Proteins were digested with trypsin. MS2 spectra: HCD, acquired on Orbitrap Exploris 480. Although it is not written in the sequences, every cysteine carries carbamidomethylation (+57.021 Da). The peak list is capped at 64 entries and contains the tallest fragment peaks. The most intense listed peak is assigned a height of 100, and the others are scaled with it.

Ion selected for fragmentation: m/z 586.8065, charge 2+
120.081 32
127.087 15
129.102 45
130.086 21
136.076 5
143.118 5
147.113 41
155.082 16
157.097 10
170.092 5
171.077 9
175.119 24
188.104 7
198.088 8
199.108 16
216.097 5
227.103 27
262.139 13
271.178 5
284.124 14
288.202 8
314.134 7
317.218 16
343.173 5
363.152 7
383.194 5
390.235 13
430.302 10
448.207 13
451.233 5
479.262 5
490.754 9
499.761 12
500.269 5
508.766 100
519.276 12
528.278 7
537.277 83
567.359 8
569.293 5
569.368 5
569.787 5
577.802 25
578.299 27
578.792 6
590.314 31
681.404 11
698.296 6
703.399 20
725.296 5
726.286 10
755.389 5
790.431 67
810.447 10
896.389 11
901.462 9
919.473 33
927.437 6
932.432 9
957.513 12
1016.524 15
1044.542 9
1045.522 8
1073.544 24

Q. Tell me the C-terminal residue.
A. The residue is lysine (K).

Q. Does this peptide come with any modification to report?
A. The answer is no.

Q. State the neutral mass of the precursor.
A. 1171.598 Da, i.e. (m/z − 1.00728) × 2.

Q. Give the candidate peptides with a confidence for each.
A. VGPESLAEKDK
Conf.: 90%

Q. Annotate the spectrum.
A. {"127.087": "int(GP-CO)", "129.102": "a2", "130.086": "y1-NH3", "147.113": "y1", "155.082": "int(GP)", "157.097": "b2", "199.108": "int(PE-CO)", "227.103": "int(PE)", "262.139": "y2", "284.124": "int(GPE)", "314.134": "int(PES)", "383.194": "b4", "390.235": "y3", "451.233": "y8-H2O++", "499.761": "y9-H2O++", "508.766": "y9++", "519.276": "y4", "537.277": "y10++", "577.802": "parent-H2O++", "578.299": "parent-NH3++", "590.314": "y5", "703.399": "y6", "790.431": "y7", "901.462": "y8-H2O", "919.473": "y8", "1016.524": "y9", "1073.544": "y10"}

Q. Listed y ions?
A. y1, y2, y3, y4, y5, y6, y7, y8, y9 and y10.

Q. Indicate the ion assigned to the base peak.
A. The ion observed at m/z 508.766 is y9++. It represents the last 9 residues (PESLAEKDK), charge 2+.

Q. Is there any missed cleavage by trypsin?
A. The enzyme failed to cut after K9, giving a count of 1.